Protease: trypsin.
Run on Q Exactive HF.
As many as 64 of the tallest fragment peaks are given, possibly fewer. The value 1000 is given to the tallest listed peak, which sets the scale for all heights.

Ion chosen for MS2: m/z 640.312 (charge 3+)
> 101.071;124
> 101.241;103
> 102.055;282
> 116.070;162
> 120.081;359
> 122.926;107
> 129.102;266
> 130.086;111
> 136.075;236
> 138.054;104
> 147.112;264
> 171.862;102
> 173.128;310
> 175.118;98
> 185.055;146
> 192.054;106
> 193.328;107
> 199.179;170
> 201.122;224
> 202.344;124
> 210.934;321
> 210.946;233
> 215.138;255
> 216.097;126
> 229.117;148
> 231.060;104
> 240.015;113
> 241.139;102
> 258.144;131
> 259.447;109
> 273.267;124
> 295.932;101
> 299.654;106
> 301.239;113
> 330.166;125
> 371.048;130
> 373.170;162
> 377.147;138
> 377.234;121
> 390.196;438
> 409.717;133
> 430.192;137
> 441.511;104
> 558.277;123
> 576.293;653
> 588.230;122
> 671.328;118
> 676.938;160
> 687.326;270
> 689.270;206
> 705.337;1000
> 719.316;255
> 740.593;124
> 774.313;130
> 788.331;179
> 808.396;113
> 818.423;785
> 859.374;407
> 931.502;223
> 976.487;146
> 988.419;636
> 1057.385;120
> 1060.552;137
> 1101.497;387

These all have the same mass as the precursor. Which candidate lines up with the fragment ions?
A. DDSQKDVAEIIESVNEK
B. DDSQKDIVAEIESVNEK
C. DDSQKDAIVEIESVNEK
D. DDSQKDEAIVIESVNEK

A - DDSQKDVAEIIESVNEK. Totals of matched b and y ions: 15 for A, 9 for B, 9 for C and 9 for D.

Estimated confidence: secure, 99%
Identified fragments: 101.071 Imm-Q, 102.055 Imm-E, 129.102 y1-H2O, 130.086 y1-NH3, 147.112 y1, 216.097 internal-SQ, 231.060 b2, 258.144 y2-H2O, 330.166 internal-IES, 373.170 y3-NH3, 390.196 y3, 409.717 y7²⁺, 430.192 b8²⁺, 558.277 y5-H2O, 576.293 y5, 687.326 y6-H2O, 689.270 b6, 705.337 y6, 788.331 b7, 818.423 y7, 859.374 b8, 931.502 y8, 988.419 b9, 1060.552 y9, 1101.497 b10